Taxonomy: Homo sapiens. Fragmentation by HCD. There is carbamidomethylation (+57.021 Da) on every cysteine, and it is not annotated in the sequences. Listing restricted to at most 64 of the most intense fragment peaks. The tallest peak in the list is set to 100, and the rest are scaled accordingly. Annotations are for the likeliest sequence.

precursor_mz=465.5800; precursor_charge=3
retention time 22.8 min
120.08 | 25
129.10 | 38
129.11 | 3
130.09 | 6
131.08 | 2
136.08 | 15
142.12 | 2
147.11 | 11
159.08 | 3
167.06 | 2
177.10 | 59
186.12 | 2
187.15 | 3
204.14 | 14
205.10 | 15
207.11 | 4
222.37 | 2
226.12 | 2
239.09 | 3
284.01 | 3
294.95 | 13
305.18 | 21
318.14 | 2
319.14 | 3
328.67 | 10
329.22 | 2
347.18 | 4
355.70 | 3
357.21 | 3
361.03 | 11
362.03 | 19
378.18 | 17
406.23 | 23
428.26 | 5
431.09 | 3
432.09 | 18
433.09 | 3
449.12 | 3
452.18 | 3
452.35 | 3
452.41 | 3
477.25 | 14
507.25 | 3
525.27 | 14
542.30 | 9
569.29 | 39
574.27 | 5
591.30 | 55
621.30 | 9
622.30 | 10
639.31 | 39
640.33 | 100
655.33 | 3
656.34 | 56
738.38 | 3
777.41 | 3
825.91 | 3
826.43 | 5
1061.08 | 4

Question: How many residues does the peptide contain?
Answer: Residues: 13.

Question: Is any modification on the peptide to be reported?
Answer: Negative.

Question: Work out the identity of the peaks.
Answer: 147.11 -> y1 +K, 204.14 -> y2 +G, 305.18 -> y3 +T, 406.23 -> y4 +T, 569.29 -> y5 +Y, 640.33 -> y6 +A, 357.21 -> b3 +KID, 428.26 -> b4 +A, 542.30 -> b5 +N, 656.34 -> b6 +N, 328.67 -> b6 2+, 129.10 -> y1-H2O, 130.09 -> y1-NH3, 186.12 -> y2-H2O, 525.27 -> b5-NH3, 639.31 -> b6-NH3, 738.38 -> b7-NH3, 329.22 -> a3, 131.08 -> internal TG-CO, 159.08 -> internal TG, 136.08 -> Y immonium

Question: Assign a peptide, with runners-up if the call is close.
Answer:
#1 KIDANNVAYTTGK (confidence 99%)

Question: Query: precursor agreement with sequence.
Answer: The calculated value is m/z 465.5807, and the resulting error is -1.4 ppm.

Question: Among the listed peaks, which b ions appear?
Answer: b3, b4, b5 and b6.

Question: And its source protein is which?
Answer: Gamma-butyrobetaine dioxygenase (BBOX1, O75936), residues 186 to 198.

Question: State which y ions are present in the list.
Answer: y1, y2, y3, y4, y5 and y6.